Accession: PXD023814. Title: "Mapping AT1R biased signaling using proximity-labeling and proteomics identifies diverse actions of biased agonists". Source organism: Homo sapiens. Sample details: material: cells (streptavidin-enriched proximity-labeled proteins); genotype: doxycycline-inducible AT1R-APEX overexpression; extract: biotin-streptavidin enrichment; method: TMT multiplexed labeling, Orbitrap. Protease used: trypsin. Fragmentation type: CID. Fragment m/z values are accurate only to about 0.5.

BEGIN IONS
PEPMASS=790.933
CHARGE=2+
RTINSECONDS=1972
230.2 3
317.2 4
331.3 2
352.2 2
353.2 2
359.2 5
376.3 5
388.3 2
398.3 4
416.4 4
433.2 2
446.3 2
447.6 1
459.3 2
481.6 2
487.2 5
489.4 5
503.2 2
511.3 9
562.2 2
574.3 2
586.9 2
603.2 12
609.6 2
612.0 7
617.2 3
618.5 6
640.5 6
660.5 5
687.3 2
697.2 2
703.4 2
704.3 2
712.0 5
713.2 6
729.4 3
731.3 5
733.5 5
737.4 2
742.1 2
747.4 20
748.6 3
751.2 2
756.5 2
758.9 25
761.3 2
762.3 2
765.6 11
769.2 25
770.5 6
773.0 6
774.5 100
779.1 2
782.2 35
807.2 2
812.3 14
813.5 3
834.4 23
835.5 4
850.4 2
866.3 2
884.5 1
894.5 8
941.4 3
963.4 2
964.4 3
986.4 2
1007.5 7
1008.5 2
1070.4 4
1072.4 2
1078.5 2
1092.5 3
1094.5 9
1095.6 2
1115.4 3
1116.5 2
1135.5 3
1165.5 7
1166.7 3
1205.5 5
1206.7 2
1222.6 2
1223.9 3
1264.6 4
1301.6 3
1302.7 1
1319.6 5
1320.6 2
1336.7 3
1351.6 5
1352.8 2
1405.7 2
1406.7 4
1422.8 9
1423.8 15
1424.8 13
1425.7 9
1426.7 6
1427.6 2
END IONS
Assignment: [+229.1629]-SVSNNYIQTLGR (fairly confident)
Elemental formula: C65[13C]4H114N19[15N]O22
Explained intensity: 18%
Protein's organism: Homo sapiens
Precursor neutral mass: 1579.851 Da
Cleavage: one end was not made by the enzyme
Ion assignments: 317.2 b1, 398.3 b2-H2O, 416.4 b2, 503.2 b3, 574.3 y5, 617.2 b4, 687.3 y6, 703.4 a5, 731.3 b5, 782.2 precursor-H2O++, 850.4 y7, 894.5 b6, 964.4 y8, 1007.5 b7, 1008.5 b7 isotope, 1078.5 y9, 1135.5 b8, 1165.5 y10, 1166.7 y10 isotope, 1264.6 y11, 1406.7 b11